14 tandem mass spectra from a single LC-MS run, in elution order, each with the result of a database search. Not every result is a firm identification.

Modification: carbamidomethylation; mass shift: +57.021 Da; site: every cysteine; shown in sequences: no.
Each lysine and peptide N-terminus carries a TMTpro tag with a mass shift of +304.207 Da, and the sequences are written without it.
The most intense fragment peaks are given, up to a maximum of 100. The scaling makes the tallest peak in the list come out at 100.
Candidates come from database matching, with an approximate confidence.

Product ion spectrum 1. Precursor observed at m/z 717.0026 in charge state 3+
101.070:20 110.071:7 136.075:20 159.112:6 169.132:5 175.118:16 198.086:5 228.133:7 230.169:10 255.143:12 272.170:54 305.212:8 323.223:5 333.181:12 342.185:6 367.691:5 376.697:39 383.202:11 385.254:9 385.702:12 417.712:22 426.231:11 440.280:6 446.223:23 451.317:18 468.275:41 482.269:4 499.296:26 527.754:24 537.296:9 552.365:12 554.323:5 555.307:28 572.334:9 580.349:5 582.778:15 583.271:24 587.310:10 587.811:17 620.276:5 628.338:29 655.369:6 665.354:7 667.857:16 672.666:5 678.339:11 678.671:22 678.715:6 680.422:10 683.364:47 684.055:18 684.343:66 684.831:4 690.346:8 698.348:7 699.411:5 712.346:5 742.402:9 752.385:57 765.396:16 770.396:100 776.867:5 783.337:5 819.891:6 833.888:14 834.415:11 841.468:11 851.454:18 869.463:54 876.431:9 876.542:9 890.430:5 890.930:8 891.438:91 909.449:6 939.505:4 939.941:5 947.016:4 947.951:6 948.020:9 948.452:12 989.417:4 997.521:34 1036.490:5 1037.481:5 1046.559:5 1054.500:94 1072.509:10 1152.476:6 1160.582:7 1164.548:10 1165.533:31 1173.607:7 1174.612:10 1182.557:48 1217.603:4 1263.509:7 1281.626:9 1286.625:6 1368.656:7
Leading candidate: YSQSVQYGS(ph)HENIPR
ID confidence: very high, 99%
Also possible: none found
Backbone bonds with an ion: 14 of 14; Residues the ladder does not order: none
Matched peaks:
ion	m/z
y1	175.118
y2	272.170
y3	385.254
y4	499.296
y5	628.338
y6	765.396
y6++	383.202
y8	989.417
y9	1152.476
b1	468.275
b2	555.307
b3	683.364
b4	770.396
b5	869.463
b6	997.521
b7	1160.582
b8	1217.603
y2-NH3	255.143
y4-NH3	482.269
y7-H3PO4	834.415
y7-H3PO4++	417.712
y8-H3PO4	891.438
y8-H3PO4++	446.223
y9-H3PO4	1054.500
y9-H3PO4++	527.754
y10-H3PO4	1182.557
y10-NH3	1263.509
y11-H3PO4	1281.626
y12-H3PO4	1368.656
y12-H3PO4++	684.831
b2-H2O	537.296
b3-H2O	665.354
b4-H2O	752.385
b5-H2O	851.454
b9-H3PO4	1286.625
b10-H3PO4++	712.346
b11-H3PO4++	776.867
b12-H3PO4++	833.888
b13-H3PO4++	890.430
a1	440.280
a3	655.369
a4	742.402
a5	841.468
parent-H3PO4+++	684.343
int. VQ	228.133
Q immonium	101.070
H immonium	110.071
Y immonium	136.075
tag ion	305.212
b13-H3PO4++ 13C	890.930

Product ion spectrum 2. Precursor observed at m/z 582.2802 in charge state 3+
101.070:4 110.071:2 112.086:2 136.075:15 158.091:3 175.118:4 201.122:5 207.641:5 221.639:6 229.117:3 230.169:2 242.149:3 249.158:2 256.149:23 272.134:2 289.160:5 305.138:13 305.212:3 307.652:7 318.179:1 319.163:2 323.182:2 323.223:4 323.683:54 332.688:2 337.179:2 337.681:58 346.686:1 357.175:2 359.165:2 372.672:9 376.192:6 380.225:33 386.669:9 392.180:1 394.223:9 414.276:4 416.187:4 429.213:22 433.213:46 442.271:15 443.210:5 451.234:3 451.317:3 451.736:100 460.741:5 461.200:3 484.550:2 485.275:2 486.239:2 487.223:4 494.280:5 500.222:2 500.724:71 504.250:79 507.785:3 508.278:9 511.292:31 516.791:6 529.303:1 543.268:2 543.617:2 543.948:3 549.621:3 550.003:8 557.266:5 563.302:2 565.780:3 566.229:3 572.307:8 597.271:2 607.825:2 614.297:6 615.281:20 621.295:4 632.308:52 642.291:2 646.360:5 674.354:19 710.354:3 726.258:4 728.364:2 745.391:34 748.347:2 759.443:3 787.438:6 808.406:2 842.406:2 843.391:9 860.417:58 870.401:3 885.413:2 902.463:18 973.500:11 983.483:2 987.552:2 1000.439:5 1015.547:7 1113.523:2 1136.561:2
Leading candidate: HS(ph)YIDLQAGSGGR
ID confidence: very high, 99%
Also possible: none found
Backbone bonds with an ion: 11 of 12; Residues the ladder does not order: none
Matched peaks:
ion	m/z
y1	175.118
y3	289.160
y4	376.192
y5	433.213
y6	504.250
y7	632.308
y8	745.391
y9	860.417
y10	973.500
y11	1136.561
b1	442.271
b1++	221.639
b2++	305.138
b3++	386.669
b4	885.413
b4++	443.210
b5	1000.439
b5++	500.724
b6	1113.523
b6++	557.266
b7++	621.295
y1-NH3	158.091
y3-NH3	272.134
y4-NH3	359.165
y5-NH3	416.187
y6-H2O	486.239
y6-NH3	487.223
y7-H2O	614.297
y7-NH3	615.281
y7-H2O++	307.652
y8-NH3	728.364
y9-H2O	842.406
y9-NH3	843.391
b2-H3PO4	511.292
b2-H3PO4++	256.149
b3-H3PO4	674.354
b3-H3PO4++	337.681
b4-H3PO4	787.438
b4-H3PO4++	394.223
b5-H3PO4	902.463
b5-H3PO4++	451.736
b6-H3PO4	1015.547
b6-H3PO4++	508.278
b7-H3PO4++	572.307
b8-H3PO4++	607.825
b11-H2O++	748.347
a1	414.276
parent-H3PO4+++	549.621
int. ID-CO	201.122
int. ID	229.117
int. LQ	242.149
int. DLQ	357.175
int. YID	392.180
Q immonium	101.070
H immonium	110.071
R-NH3 immonium	112.086
Y immonium	136.075
tag ion	305.212

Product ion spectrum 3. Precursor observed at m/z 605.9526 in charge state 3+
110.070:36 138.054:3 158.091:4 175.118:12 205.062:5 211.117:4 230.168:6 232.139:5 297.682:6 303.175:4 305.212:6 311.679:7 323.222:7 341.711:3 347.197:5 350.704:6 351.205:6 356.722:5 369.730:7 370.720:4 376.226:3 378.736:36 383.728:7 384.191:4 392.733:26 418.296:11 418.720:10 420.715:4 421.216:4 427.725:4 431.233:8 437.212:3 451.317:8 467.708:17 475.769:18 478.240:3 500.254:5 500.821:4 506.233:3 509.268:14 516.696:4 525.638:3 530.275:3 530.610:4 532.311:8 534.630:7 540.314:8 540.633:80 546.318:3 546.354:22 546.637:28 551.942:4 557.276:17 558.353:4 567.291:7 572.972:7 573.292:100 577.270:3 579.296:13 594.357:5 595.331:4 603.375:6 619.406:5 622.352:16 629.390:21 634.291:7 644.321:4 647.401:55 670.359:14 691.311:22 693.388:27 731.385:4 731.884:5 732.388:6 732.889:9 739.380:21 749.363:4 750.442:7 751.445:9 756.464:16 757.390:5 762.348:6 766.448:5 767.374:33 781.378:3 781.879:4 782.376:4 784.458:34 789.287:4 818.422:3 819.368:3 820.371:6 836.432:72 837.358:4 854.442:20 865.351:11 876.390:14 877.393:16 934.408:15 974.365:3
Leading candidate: LQTHPS(ph)LGS(ph)QAGR
ID confidence: very high, 99%
Also possible: none found
Backbone bonds with an ion: 8 of 12; Residues the ladder does not order: P5-S9
Matched peaks:
ion	m/z
y1	175.118
y2	232.139
y3	303.175
y4	431.233
y9++	516.696
b1	418.296
b2	546.354
b3	647.401
b4	784.458
b4++	392.733
y1-NH3	158.091
y5-H3PO4	500.254
y6-H3PO4	557.276
y7-H3PO4	670.359
y8-H3PO4	837.358
y9-H3PO4	934.408
y9-H3PO4++	467.708
b3-H2O	629.390
b4-H2O	766.448
b4-H2O++	383.728
b6-H3PO4++	475.769
b7-H3PO4++	532.311
b9-H3PO4++	644.321
a3	619.406
a4	756.464
parent-H3PO4+++	573.292
H immonium	110.070
tag ion	305.212

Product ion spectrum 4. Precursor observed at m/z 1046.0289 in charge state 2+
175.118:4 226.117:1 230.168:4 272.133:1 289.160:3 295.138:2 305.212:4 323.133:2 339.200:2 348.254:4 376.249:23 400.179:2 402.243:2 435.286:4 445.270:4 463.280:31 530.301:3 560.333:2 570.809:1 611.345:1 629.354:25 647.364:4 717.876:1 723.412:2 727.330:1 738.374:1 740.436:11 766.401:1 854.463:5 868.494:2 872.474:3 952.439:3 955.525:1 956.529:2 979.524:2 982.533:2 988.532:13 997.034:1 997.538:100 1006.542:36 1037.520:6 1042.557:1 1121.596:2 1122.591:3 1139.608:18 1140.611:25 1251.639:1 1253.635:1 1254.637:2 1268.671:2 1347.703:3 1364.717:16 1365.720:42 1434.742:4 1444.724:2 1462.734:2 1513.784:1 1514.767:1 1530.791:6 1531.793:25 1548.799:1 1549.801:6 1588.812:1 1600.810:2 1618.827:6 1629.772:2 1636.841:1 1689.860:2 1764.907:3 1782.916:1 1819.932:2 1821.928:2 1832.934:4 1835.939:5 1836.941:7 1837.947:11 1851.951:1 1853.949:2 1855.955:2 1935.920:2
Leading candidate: ASPS(ph)PQPSSQPLQINR
ID confidence: very high, 99%
Also possible: none found
Backbone bonds with an ion: 13 of 15; Residues the ladder does not order: P5-Q6, P11-L12
Matched peaks:
ion	m/z
y1	175.118
y2	289.160
y3	402.243
y4	530.301
y6	740.436
y7	868.494
y8	955.525
y9	1042.557
y10	1139.608
y12	1364.717
b1	376.249
b2	463.280
b3	560.333
b4	727.330
b6	952.439
y2-NH3	272.133
y6-NH3	723.412
y10-H2O	1121.596
y10-NH3	1122.591
y12-NH3	1347.703
y14-H3PO4	1530.791
b2-H2O	445.270
b4-H3PO4	629.354
b6-H3PO4	854.463
b10-H3PO4	1253.635
a1	348.254
a2	435.286
parent-H3PO4++	997.034
parent-NH3++	1037.520
int. QPL	339.200
int. QPSS	400.179
tag ion	305.212
y10 13C	1140.611
b10-H3PO4 13C	1254.637

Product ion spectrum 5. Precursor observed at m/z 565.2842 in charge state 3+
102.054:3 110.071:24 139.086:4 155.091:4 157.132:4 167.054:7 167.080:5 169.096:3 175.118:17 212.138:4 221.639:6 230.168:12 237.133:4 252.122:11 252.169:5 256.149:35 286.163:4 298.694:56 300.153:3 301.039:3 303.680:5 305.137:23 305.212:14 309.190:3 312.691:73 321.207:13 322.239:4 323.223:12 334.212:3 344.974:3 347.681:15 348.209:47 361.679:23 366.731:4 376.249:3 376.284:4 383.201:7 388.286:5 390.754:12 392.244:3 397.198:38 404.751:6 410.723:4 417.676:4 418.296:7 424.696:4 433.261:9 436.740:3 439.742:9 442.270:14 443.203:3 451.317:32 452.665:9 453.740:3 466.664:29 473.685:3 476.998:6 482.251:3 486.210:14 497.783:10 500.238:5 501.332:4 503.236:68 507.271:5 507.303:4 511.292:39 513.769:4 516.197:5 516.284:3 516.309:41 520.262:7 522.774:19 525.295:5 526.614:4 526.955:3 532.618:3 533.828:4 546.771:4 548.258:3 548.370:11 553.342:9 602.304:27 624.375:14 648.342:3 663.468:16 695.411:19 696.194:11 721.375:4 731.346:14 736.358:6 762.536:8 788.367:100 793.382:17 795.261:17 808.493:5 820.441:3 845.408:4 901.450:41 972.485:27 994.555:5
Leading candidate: HS(ph)IAIGEVPACR
ID confidence: very high, 99%
Also possible: none found
Backbone bonds with an ion: 9 of 11; Residues the ladder does not order: P9-C11
Matched peaks:
ion	m/z
y1	175.118
y4	503.236
y4++	252.122
y5	602.304
y6	731.346
y7	788.367
y8	901.450
y9	972.485
b1	442.270
b1++	221.639
b2++	305.137
b3++	361.679
b4	793.382
b4++	397.198
b5++	453.740
b6++	482.251
b7++	546.771
y4-NH3	486.210
b2-H3PO4	511.292
b2-H3PO4++	256.149
b3-H3PO4	624.375
b3-H3PO4++	312.691
b4-H3PO4	695.411
b4-H3PO4++	348.209
b5-H3PO4	808.493
b5-H3PO4++	404.751
b6-H3PO4++	433.261
b7-H3PO4	994.555
b7-H3PO4++	497.783
parent-H3PO4+++	532.618
int. PA	169.096
int. IGE	300.153
E immonium	102.054
H immonium	110.071
tag ion	305.212

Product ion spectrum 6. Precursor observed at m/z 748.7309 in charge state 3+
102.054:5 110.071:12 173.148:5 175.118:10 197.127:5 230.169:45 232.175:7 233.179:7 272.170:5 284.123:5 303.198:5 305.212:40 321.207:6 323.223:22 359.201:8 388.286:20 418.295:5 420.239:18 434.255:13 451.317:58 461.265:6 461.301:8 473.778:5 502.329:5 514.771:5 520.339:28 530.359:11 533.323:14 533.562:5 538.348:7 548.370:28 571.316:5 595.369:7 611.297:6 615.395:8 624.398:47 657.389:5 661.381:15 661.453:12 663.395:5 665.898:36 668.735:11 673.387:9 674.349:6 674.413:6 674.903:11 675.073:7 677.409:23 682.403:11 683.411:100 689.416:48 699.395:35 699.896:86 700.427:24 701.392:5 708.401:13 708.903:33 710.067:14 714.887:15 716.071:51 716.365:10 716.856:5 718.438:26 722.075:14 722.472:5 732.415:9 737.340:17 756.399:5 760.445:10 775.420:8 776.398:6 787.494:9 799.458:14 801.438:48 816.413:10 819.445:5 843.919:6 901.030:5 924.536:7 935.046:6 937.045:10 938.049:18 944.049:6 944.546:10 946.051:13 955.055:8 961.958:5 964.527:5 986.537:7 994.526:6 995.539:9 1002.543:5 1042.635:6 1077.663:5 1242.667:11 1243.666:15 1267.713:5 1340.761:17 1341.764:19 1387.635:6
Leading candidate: DLQAS(ph)PKPTS(ph)K
ID confidence: low, 60%
Also possible: DLQAS(ph)PKPT(ph)SK - low, 40%
Matched peaks (first sequence):
ion	m/z
y1	451.317
y4	816.413
y6++	673.387
b1	420.239
b2	533.323
b3	661.381
b4	732.415
b7++	714.887
y2-H3PO4	520.339
y4-H3PO4	718.438
y6-H3PO4++	624.398
b5-H3PO4	801.438
b7-H3PO4++	665.898
parent-H3PO4+++	716.071
tag ion	305.212

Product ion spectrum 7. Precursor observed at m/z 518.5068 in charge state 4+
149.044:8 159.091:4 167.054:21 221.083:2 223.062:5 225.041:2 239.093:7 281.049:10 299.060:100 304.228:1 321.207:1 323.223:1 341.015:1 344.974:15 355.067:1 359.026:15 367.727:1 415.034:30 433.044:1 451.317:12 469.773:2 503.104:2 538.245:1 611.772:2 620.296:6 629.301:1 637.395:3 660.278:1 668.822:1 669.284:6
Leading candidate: RQSSS(ph)YEDPWK
ID confidence: very low, 30%
Also possible: RQSS(ph)SYEDPWK - very low, 25%; RQS(ph)SSYEDPWK - very low, 15%; another sequence or form - very low, 30%
Matched peaks (first sequence):
ion	m/z
y1	451.317
y2	637.395
y3++	367.727
b7++	611.772
b8++	669.284
b6-H2O++	538.245
b8-H3PO4++	620.296
b8-H2O++	660.278
b9-H3PO4++	668.822
W immonium	159.091

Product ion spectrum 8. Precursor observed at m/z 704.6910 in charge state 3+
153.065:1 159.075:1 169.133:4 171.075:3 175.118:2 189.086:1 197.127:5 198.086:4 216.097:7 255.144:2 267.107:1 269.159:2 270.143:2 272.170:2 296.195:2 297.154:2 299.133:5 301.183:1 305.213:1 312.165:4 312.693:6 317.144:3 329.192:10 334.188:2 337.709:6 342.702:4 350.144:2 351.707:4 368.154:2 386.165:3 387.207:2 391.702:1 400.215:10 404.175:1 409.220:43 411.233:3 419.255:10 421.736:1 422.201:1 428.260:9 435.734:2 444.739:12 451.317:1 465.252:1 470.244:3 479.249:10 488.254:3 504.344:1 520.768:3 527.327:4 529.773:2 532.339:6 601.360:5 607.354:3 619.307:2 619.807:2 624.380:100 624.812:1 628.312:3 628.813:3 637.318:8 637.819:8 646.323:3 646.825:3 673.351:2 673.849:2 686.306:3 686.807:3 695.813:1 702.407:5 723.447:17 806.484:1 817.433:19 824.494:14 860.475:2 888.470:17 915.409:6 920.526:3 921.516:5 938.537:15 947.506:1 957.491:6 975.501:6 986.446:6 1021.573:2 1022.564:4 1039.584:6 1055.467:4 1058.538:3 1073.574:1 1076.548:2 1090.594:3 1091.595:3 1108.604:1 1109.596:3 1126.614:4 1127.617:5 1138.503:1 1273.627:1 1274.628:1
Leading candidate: NLS(ph)TDASTNTVPVVGPR
ID confidence: high, 95%
Also possible: none found
Backbone bonds with an ion: 14 of 16; Residues the ladder does not order: S3-D5
Matched peaks:
ion	m/z
y1	175.118
y2	272.170
y3	329.192
y4	428.260
y5	527.327
y6	624.380
y6++	312.693
y7	723.447
y8	824.494
y9	938.537
y10	1039.584
y11	1126.614
b1	419.255
b2	532.339
b5	915.409
b6	986.446
y2-NH3	255.144
y3-NH3	312.165
y4-NH3	411.233
y6-NH3	607.354
y8-H2O	806.484
y9-H2O	920.526
y9-NH3	921.516
y10-H2O	1021.573
y10-NH3	1022.564
y11-H2O	1108.604
y11-NH3	1109.596
b3-H3PO4	601.360
b4-H3PO4	702.407
b5-H3PO4	817.433
b6-H3PO4	888.470
b7-H3PO4	975.501
b7-H2O	1055.467
b8-H3PO4	1076.548
a2	504.344
int. AS	159.075
int. VP-CO	169.133
int. ST-H2O	171.075
int. ST	189.086
int. VP	197.127
int. TN-H2O	198.086
int. TN	216.097
int. VPV	296.195
int. TNT-H2O	299.133
int. TNT	317.144
int. STNT	404.175
tag ion	305.213
y11 13C	1127.617

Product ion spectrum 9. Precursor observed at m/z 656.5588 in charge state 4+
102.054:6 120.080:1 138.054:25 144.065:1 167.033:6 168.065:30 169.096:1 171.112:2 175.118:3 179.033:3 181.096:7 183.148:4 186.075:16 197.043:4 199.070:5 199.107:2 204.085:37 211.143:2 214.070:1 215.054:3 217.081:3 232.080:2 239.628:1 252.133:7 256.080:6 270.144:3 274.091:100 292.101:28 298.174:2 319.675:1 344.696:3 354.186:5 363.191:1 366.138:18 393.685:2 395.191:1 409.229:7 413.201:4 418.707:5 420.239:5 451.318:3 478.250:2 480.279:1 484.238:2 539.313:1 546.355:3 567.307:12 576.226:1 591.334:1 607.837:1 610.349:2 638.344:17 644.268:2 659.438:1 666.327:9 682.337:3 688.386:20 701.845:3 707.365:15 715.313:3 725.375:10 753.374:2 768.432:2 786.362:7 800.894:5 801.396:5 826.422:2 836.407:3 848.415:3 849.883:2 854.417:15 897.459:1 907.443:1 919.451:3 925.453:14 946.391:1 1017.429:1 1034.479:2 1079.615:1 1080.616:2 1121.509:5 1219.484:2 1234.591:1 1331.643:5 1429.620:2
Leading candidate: DFASEAPTAPLSDACPLS(ph)PHR
ID confidence: very high, 99%
Also possible: none found
Backbone bonds with an ion: 14 of 20; Residues the ladder does not order: P7-A9, P10-L11, S12-D13, P16-L17, P19-H20
Matched peaks:
ion	m/z
y1	175.118
y3	409.229
y4	576.226
y6	786.362
y6++	393.685
y7	946.391
y8	1017.429
y10	1219.484
y12	1429.620
y12++	715.313
y15++	849.883
b1	420.239
b2	567.307
b3	638.344
b4	725.375
b5	854.417
b6	925.453
y4-H3PO4	478.250
y4-H3PO4++	239.628
y5-H3PO4	591.334
y6-H3PO4	688.386
y6-H3PO4++	344.696
y7-H3PO4	848.415
y8-H3PO4	919.451
y9-H3PO4	1034.479
y10-H3PO4	1121.509
y11-H3PO4	1234.591
y12-H3PO4	1331.643
y12-H3PO4++	666.327
y13-H3PO4++	701.845
y15-H3PO4++	800.894
b4-H2O	707.365
b5-H2O	836.407
b6-H2O	907.443
a2	539.313
a3	610.349
a5	826.422
a6	897.459
int. APT-H2O	252.133
int. APT	270.144
int. PLS	298.174
int. PLSD	413.201
int. PTAPL	480.279
int. PLSDA	484.238
int. PLSDAC	644.268
E immonium	102.054
F immonium	120.080
y15-H3PO4++ 13C	801.396

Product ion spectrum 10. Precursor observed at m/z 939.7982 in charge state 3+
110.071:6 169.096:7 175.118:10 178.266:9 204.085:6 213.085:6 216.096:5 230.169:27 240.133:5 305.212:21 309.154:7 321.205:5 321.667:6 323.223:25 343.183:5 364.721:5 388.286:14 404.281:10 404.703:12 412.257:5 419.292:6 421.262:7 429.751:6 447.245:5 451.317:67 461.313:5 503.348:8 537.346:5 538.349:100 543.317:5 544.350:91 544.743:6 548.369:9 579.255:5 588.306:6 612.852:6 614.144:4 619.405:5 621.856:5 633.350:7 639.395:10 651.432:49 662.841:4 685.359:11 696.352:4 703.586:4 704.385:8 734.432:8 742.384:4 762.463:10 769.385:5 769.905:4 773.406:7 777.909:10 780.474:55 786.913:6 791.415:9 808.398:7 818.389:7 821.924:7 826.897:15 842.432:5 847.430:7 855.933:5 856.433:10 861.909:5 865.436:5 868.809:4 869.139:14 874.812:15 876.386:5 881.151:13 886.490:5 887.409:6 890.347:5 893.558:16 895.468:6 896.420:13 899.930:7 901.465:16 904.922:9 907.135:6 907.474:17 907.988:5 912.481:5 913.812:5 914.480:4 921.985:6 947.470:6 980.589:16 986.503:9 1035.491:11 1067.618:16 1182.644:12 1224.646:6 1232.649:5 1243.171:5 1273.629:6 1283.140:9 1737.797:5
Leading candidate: RT(ph)PSLSSLNS(ph)QDSSIEISK
ID confidence: moderate, 80%
Also possible: RT(ph)PSLS(ph)SLNSQDSSIEISK - very low, 10%; RT(ph)PSLSS(ph)LNSQDSSIEISK - very low, 10%
Matched peaks (first sequence):
ion	m/z
y1	451.317
y2	538.349
y3	651.432
y4	780.474
y5	893.558
y6	980.589
y7	1067.618
y8	1182.644
b1	461.313
b2++	321.667
y4-H2O	762.463
b2-H3PO4	544.350
b3-H3PO4++	321.205
b4-H2O	808.398
b4-H3PO4++	364.721
b4-H2O++	404.703
b5-H3PO4++	421.262
b9-H3PO4++	621.856
b11-H3PO4++	769.385
b12-H3PO4++	826.897
parent-H3PO4+++	907.135
tag ion	305.212
parent-H3PO4+++ 13C	907.474

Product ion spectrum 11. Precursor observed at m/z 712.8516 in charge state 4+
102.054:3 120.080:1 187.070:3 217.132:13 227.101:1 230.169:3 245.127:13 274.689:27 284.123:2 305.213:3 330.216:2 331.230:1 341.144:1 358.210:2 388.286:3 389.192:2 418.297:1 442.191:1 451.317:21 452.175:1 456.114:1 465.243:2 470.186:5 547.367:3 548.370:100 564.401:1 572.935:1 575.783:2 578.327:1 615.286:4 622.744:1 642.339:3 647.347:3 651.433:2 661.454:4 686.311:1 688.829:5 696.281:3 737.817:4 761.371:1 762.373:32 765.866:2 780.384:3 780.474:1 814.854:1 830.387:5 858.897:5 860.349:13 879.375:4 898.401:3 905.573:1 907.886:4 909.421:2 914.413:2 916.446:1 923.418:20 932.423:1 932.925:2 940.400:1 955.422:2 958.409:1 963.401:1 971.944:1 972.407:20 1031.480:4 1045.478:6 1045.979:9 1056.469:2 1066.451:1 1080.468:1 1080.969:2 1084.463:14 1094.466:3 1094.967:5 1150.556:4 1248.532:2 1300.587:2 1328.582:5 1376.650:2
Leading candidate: CLS(ph)DPGPHPEPGEGEPFIPK
ID confidence: very high, 98%
Also possible: none found
Backbone bonds with an ion: 12 of 19; Residues the ladder does not order: S3-D4, P5-H8, P9-E10, P11-G12, P16-F17
Matched peaks:
ion	m/z
y1	451.317
y2	548.370
y2++	274.689
y3	661.454
y3++	331.230
y5	905.573
b1	465.243
b2	578.327
b4	860.349
b8	1248.532
b10++	737.817
b12++	814.854
b13++	879.375
b14++	907.886
b15++	972.407
b17++	1094.466
b3-H3PO4	647.347
b4-H3PO4	762.373
b6-H3PO4	916.446
b8-H3PO4	1150.556
b8-H3PO4++	575.783
b10-H3PO4	1376.650
b10-H3PO4++	688.829
b12-H3PO4++	765.866
b13-H3PO4++	830.387
b14-H3PO4++	858.897
b15-H3PO4++	923.418
b15-H2O++	963.401
b16-H3PO4++	971.944
b17-H3PO4++	1045.478
int. GE	187.070
int. PF-CO	217.132
int. PE	227.101
int. PF	245.127
int. EPG	284.123
int. PGEG	341.144
int. PFI	358.210
int. PGPH	389.192
int. PGEGE	470.186
int. PGPHPE	615.286
E immonium	102.054
F immonium	120.080
tag ion	305.213
b17-H3PO4++ 13C	1045.979
b17++ 13C	1094.967

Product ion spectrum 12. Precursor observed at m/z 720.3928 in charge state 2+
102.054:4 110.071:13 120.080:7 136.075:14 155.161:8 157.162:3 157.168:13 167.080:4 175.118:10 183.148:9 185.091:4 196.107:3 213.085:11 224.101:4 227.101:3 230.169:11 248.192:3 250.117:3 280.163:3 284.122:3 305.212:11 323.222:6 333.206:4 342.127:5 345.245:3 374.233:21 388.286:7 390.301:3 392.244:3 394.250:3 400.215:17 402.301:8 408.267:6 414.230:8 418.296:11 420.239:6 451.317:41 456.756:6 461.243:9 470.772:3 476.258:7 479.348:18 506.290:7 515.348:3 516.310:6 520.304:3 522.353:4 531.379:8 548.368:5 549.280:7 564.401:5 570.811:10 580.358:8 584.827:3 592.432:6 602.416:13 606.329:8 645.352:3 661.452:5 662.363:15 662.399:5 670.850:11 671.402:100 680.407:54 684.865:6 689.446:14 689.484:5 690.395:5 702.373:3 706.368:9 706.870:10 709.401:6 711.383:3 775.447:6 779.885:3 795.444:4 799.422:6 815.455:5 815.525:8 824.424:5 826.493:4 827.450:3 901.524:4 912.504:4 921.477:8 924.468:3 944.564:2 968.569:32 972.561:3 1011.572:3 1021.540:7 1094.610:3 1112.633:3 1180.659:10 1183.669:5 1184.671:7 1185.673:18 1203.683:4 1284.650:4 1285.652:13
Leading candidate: S(ph)PLLEIVER
ID confidence: low, 40%
Also possible: another sequence or form - low, 60%
Matched peaks:
ion	m/z
y1	175.118
y4	516.310
y5	645.352
y8	968.569
b5	924.468
b5-H3PO4	826.493
parent-H3PO4++	671.402
parent-H2O++	711.383
E immonium	102.054
tag ion	305.212

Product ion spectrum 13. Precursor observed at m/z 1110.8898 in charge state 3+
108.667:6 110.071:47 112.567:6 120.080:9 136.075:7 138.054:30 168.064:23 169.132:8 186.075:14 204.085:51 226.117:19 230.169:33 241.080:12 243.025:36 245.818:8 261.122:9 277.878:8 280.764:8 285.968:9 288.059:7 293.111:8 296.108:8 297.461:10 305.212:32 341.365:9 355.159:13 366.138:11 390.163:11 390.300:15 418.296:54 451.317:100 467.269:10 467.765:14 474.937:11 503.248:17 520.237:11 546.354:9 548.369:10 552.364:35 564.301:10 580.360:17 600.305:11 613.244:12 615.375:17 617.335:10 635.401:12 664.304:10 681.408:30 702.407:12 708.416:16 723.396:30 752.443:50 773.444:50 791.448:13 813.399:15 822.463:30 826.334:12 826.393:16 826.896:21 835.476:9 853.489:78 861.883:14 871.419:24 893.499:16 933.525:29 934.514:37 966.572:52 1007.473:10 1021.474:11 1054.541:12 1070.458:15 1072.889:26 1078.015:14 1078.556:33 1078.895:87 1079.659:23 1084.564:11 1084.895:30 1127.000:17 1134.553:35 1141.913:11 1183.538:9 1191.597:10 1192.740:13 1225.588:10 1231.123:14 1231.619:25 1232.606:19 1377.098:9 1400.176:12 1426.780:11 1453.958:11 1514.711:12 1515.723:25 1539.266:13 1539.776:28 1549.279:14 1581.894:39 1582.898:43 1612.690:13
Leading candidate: IQS(ph)SAPQEEEEHPYELLLTAETK
ID confidence: low, 60%
Also possible: IQSS(ph)APQEEEEHPYELLLTAETK - low, 40%
Matched peaks (first sequence):
ion	m/z
y1	451.317
y2	552.364
y3	681.408
y4	752.443
y5	853.489
y6	966.572
y7	1079.659
y8	1192.740
y11	1581.894
y11++	791.448
b1	418.296
b2	546.354
b5	871.419
b11	1612.690
y5-H2O	835.476
b3-H3PO4	615.375
b4-H3PO4	702.407
b5-H3PO4	773.444
b11-H3PO4	1514.711
b12-H3PO4++	826.393
a1	390.300
int. PQE	355.159
int. PYE	390.163
int. PYEL	503.248
int. PQEEE	613.244
H immonium	110.071
Y immonium	136.075
tag ion	305.212
b12-H3PO4++ 13C	826.896
y11 13C	1582.898

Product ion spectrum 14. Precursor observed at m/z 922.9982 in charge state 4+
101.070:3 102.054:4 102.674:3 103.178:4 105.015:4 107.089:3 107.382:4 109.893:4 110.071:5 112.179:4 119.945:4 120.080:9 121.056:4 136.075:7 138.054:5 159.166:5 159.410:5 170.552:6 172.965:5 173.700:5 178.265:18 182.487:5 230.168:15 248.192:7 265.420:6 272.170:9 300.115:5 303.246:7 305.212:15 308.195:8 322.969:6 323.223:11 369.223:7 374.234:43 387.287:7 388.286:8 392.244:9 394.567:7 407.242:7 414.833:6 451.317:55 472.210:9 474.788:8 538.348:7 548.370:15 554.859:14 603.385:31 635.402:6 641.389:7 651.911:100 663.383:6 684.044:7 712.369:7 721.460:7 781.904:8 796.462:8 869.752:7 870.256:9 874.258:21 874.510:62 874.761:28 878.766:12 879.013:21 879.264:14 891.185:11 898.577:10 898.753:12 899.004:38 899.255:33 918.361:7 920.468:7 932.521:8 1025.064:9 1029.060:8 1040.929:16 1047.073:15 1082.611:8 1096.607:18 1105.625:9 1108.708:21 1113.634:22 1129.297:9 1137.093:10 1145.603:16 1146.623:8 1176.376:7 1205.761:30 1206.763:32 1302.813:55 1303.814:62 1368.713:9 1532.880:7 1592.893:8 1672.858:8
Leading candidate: S(ph)PGLLS(ph)PTFRPGIPSSQTVPPPLPKPPR
ID confidence: moderate, 75%
Also possible: another sequence or form - very low, 25%
Matched peaks:
ion	m/z
y2	272.170
y3	369.223
y5	898.577
y7	1108.708
y7++	554.859
y8	1205.761
y8++	603.385
y9	1302.813
y9++	651.911
b1	472.210
b4-H3PO4	641.389
int. PPL	308.195
Q immonium	101.070
F immonium	120.080
tag ion	305.212
y8 13C	1206.763
y9 13C	1303.814

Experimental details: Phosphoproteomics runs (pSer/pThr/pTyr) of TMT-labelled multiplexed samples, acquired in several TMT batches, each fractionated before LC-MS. TMT-labelled peptides enriched for phosphopeptides (pS/pT/pY), fractionated, analysed by LC-MS with a 180 min gradient. Sample conditions: fraction: 6. The proteins had been digested by trypsin. MS2 fragmentation method: HCD.